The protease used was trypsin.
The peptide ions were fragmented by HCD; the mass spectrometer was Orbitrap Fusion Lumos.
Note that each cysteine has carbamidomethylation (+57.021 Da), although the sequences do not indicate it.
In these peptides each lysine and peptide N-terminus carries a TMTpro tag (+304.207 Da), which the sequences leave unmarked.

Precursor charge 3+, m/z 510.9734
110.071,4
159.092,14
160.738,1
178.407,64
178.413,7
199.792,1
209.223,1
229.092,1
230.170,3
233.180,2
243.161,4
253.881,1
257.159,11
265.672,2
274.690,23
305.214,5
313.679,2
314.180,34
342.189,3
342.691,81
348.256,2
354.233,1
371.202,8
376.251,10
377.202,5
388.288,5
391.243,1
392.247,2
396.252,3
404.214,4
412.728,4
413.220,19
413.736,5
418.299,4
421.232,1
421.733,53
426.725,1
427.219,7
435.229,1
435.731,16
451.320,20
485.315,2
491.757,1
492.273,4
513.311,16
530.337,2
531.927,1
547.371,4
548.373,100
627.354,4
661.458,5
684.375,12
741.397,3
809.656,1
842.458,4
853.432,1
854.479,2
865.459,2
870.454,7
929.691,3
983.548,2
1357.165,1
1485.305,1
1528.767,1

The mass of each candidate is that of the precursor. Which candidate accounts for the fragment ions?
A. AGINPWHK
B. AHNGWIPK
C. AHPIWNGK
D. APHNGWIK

B - AHNGWIPK.

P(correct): 99%
Peak identities:
110.071,imm H
159.092,imm W
257.159,b2 2+
274.690,y2 2+
305.214,cleaved tag
314.180,b3 2+
342.691,b4 2+
348.256,a1
376.251,b1
426.725,b5-H2O 2+
427.219,b5-NH3 2+
435.731,b5 2+
451.320,y1
485.315,a2
492.273,b6 2+
513.311,b2
548.373,y2
627.354,b3
661.458,y3
684.375,b4
842.458,a5
853.432,b5-NH3
870.454,b5